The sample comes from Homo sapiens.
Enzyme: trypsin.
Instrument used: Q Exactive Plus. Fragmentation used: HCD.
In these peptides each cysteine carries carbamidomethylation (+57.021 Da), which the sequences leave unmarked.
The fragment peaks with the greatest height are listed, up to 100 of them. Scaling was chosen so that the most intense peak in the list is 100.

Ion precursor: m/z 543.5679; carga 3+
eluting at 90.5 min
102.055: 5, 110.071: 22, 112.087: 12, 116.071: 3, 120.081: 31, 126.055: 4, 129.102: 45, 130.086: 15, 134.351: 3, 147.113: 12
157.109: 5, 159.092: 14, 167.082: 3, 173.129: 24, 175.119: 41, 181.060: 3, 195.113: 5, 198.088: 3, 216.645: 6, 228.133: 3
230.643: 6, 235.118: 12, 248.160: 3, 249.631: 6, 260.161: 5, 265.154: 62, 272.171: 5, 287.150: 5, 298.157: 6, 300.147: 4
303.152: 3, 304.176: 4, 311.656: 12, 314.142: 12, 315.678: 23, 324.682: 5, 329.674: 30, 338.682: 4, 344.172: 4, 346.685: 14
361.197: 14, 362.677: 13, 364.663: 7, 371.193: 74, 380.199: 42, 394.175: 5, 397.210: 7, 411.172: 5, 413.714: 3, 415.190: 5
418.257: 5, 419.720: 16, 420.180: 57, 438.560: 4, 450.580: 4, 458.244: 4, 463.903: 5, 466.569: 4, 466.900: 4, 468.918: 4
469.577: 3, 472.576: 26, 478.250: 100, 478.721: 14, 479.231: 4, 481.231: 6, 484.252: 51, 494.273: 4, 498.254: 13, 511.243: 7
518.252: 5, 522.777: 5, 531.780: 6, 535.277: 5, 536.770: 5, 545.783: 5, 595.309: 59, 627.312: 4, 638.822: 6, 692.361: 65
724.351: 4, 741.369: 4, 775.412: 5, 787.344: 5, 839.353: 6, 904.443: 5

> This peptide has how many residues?
It contains 11 residues.

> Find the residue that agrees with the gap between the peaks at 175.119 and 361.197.
Between the peaks lies a gap of 186.078, matching tryptophan (W), for which the residue mass is 186.079.

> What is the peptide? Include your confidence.
FRRS(+79.97)ET(+79.97)PPHWR (confident)

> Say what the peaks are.
- 692.36: y5
- 265.15: b4-H3PO4++
- 595.31: y4
- 420.18: b6-H3PO4++
- 175.12: y1
- 120.08: imm(F)
- 329.67: b5-H3PO4++
- 110.07: imm(H)
- 346.69: y5++
- 159.09: imm(W)
- 361.20: y2
- 498.25: y3
- 235.12: internal-PH
- 314.14: b4++
- 112.09: imm(R-NH3)
- 230.64: b3++
- 298.16: y4++
- 249.63: y3++
- 839.35: b6-H3PO4
- 481.23: y3-NH3
- 157.11: y1-H2O
- 287.15: b2-NH3
- 102.06: imm(E)
- 518.25: internal-PPHW
- 904.44: y7-H3PO4
- 195.11: internal-PP
- 304.18: b2
- 344.17: y2-NH3

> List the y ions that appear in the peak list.
y1, y2, y3, y4 and y5.

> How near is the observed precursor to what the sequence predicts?
Against the calculated m/z of 543.5676, the error is +0.5 ppm.